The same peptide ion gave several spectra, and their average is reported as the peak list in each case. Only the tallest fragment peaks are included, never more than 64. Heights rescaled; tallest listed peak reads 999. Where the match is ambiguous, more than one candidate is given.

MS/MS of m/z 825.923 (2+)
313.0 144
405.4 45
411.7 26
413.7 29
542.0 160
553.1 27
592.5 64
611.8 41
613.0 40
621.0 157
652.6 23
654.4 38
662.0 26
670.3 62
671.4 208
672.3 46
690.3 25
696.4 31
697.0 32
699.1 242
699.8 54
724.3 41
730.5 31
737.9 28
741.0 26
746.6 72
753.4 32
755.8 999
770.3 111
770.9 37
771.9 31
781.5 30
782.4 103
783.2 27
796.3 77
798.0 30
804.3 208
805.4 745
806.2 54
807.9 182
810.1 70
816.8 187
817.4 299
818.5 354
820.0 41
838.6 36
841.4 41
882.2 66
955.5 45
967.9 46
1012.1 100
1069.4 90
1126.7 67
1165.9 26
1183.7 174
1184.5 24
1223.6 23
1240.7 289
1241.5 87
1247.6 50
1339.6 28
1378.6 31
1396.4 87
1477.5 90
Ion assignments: 542.0 y4, 621.0 y13^2 or b8-18, 670.3 y14^2, 671.4 y5, 672.3 y5+i, 696.4 b9, 699.1 y15^2, 753.4 y6-17, 755.8 y16^2, 770.3 y6, 782.4 a10, 816.8 prec-18^2, 841.4 y7, 955.5 y8, 1012.1 y9, 1069.4 y10, 1183.7 y12, 1184.5 y12+i, 1223.6 y13-17, 1240.7 y13, 1241.5 y13+i, 1339.6 y14, 1378.6 y15-18, 1396.4 y15
Top candidate: [+42.0106]-VIGVGGGGGNAVEHMVR
Reliability: near certain, 99%
Modified residues: acetylation on the N-terminus
Matched intensity: 50%
Cleavages seen: 12 of 16
Protein match: Cell division protein FtsZ (ftsZ, P0A9A6)
Taxon: Escherichia coli

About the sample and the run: Source species: Escherichia coli. Fragmentation technique: CID. Expect fragment mass errors of up to 0.5 m/z.